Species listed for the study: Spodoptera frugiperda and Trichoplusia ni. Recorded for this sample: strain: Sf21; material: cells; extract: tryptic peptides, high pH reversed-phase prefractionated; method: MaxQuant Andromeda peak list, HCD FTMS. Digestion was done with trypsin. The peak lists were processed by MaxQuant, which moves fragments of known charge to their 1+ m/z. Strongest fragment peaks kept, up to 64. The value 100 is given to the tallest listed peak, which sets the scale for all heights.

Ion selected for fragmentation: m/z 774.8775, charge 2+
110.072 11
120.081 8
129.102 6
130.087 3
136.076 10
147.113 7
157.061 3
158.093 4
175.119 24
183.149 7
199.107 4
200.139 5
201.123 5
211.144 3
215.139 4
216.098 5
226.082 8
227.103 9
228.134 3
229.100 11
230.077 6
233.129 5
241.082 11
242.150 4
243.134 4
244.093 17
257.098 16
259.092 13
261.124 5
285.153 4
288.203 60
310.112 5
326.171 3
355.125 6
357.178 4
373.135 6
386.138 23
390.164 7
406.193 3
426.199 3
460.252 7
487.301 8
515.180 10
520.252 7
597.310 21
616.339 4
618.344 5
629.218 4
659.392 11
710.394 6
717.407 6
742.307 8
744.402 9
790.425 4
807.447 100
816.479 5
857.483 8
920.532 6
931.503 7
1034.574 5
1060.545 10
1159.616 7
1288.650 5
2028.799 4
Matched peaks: 110.07 [immonium H], 158.09 [y1-NH3], 175.12 [y1], 183.15 [int(IP-CO)], 200.14 [int(NI-CO)], 211.14 [int(IP)], 215.14 [int(LE-CO)], 216.10 [int(EN-CO)], 226.08 [int(EN-H2O)], 228.13 [int(NI)], 229.10 [a2], 241.08 [int(EE-H2O)], 243.13 [int(LE)], 244.09 [int(EN)], 257.10 [b2], 259.09 [int(EE)], 288.20 [y2], 310.11 [int(HGD)], 355.13 [int(EEN-H2O)], 357.18 [int(ENI)], 373.14 [int(EEN)], 386.14 [b3], 460.25 [y4], 515.18 [b4], 520.25 [int(PIHGD)], 597.31 [y5], 629.22 [b5], 710.39 [y6], 742.31 [b6], 790.43 [y7-NH3], 807.45 [y7], 920.53 [y8], 1034.57 [y9]
Suggested sequence: C[Pyro-carbamidomethyl]LEENIPIHGDLR, 75% / something else, 25%